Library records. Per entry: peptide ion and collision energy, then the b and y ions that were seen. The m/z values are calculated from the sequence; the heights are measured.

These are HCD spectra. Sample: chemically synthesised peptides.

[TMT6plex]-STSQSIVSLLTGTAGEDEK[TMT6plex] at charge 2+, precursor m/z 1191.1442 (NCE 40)
• 720.373		1.00 [b5]
• 376.276		0.86 [y1]
• 505.318		0.72 [y2]
• 833.457		0.63 [b6]
• 633.341		0.55 [b4]
• 1019.557		0.43 [b8]
• 932.525		0.42 [b7]
• 317.202		0.30 [b1]
• 806.409		0.30 [y5]
• 1035.516		0.29 [y8]
• 1136.563		0.28 [y9]
• 620.345		0.24 [y3]
• 877.446		0.23 [y6]
• 418.250		0.22 [b2]
• 1132.641		0.12 [b9]
• 1249.647		0.12 [y10]
• 1245.725		0.09 [b10]
• 1449.763		0.09 [y12]
• 749.388		0.08 [y4]
• 978.494		0.07 [y7]

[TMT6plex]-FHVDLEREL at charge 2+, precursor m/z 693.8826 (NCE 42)
• 364.700		1.00 [b4^2]
• 659.372		0.83 [y5]
• 377.239		0.64 [b1]
• 514.298		0.62 [b2]
• 728.393		0.60 [b4]
• 546.288		0.35 [y4]
• 417.246		0.34 [y3]
• 1010.527		0.20 [y8]
• 613.366		0.19 [b3]
• 873.468		0.17 [y7]
• 774.399		0.16 [y6]
• 421.242		0.10 [b5^2]
• 970.520		0.10 [b6]
• 485.763		0.09 [b6^2]
• 841.477		0.09 [b5]
• 132.102		0.07 [y1]
• 563.814		0.07 [b7^2]

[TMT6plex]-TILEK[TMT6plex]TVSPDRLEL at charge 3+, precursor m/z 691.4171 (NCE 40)
• 530.330		1.00 [y4]
• 331.218		0.77 [b1]
• 665.921		0.61 [b8^2]
• 444.302		0.57 [b2]
• 771.961		0.54 [b10^2]
• 572.871		0.50 [b6^2]
• 622.405		0.46 [b7^2]
• 557.386		0.38 [b3]
• 686.429		0.37 [b4]
• 522.347		0.36 [b5^2]
• 829.441		0.27 [y7]
• 814.975		0.25 [y12^2]
• 742.409		0.23 [y6]
• 693.911		0.22 [y10^2]
• 758.433		0.20 [y11^2]
• 871.517		0.18 [y13^2]
• 928.510		0.18 [y8]
• 1029.557		0.15 [y9]
• 132.102		0.11 [y1]
• 1386.815		0.08 [y10]
• 1515.858		0.05 [y11]
• 261.145		0.03 [y2]

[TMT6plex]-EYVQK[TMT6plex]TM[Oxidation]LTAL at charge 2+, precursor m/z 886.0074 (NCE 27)
• 820.460		1.00 [b10^2]
• 784.942		0.89 [b9^2]
• 734.418		0.63 [b8^2]
• 677.876		0.32 [b7^2]
• 359.213		0.26 [b1]
• 621.345		0.19 [b3]
• 553.834		0.15 [b5^2]
• 522.276		0.14 [b2]
• 604.358		0.13 [b6^2]
• 749.403		0.12 [b4]
• 1150.670		0.06 [y8]
• 1022.612		0.05 [y7]
• 1106.661		0.05 [b5]
• 1412.802		0.04 [y10]
• 1249.739		0.03 [y9]
• 304.187		0.02 [y3]
• 564.306		0.02 [y5]
• 665.354		0.02 [y6]
• 1207.709		0.02 [b6]
• 1354.744		0.02 [b7]
• 203.139		0.01 [y2]

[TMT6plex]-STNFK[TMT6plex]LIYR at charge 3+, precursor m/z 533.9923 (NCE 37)
• 575.355		1.00 [b6^2]
• 518.813		0.99 [b5^2]
• 631.897		0.65 [b7^2]
• 175.119		0.54 [y1]
• 713.429		0.46 [b8^2]
• 532.293		0.32 [b3]
• 642.387		0.17 [y8^2]
• 564.350		0.10 [y4]
• 451.266		0.08 [y3]
• 534.842		0.08 [y6^2]
• 591.863		0.08 [y7^2]
• 679.361		0.08 [b4]
• 317.202		0.07 [b1]
• 338.182		0.07 [y2]
• 418.250		0.06 [b2]
• 461.308		0.03 [y5^2]
• 921.608		0.02 [y5]
• 1068.677		0.01 [y6]

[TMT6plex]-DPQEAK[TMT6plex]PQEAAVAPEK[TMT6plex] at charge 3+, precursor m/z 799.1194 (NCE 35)
• 345.197		1.00 [b1]
• 602.371		0.92 [y3]
• 673.408		0.49 [y4]
• 812.441		0.39 [b11^2]
• 564.327		0.37 [b6^2]
• 861.975		0.31 [b12^2]
• 741.404		0.25 [b9^2]
• 1026.080		0.23 [y15^2]
• 376.276		0.20 [y1]
• 772.477		0.19 [y5]
• 776.922		0.19 [b10^2]
• 897.494		0.16 [b13^2]
• 1268.705		0.16 [y10]
• 699.351		0.15 [b4]
• 914.551		0.13 [y7]
• 843.514		0.12 [y6]
• 676.882		0.09 [b8^2]
• 770.388		0.08 [b5]
• 1127.646		0.07 [b6]
• 849.004		0.06 [y12^2]
• 505.318		0.05 [y2]
• 570.308		0.04 [b3]

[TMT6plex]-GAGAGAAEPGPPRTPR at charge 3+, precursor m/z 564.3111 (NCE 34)
• 439.254		1.00 [y8^2]
• 814.426		0.20 [b8]
• 614.346		0.08 [b6]
• 685.383		0.06 [b7]
• 543.309		0.04 [b5]
• 175.119		0.02 [y1]
• 272.172		0.02 [y2]
• 362.217		0.02 [y6^2]
• 486.287		0.02 [b4]
• 667.352		0.02 [y14^2]
• 358.229		0.01 [b2]
• 758.907		0.01 [b15^2]
• 877.500		0.01 [y8]

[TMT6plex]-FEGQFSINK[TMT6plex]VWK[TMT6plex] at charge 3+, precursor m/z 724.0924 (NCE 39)
• 562.355		1.00 [y2]
• 376.276		0.69 [y1]
• 755.427		0.51 [b9^2]
• 506.281		0.47 [b2]
• 661.423		0.42 [y3]
• 691.361		0.40 [b4]
• 377.239		0.35 [b1]
• 804.961		0.31 [b10^2]
• 566.866		0.25 [y5^2]
• 897.519		0.24 [y11^2]
• 832.998		0.23 [y10^2]
• 925.462		0.23 [b6]
• 898.001		0.21 [b11^2]
• 666.924		0.17 [y7^2]
• 509.844		0.16 [y4^2]
• 740.458		0.16 [y8^2]
• 838.430		0.16 [b5]
• 623.408		0.13 [y6^2]
• 1152.589		0.11 [b8]
• 563.303		0.10 [b3]
• 1132.724		0.10 [y5]
• 1038.546		0.09 [b7]
• 804.487		0.08 [y9^2]
• 1018.681		0.06 [y4]
• 1332.840		0.04 [y7]
• 1245.808		0.02 [y6]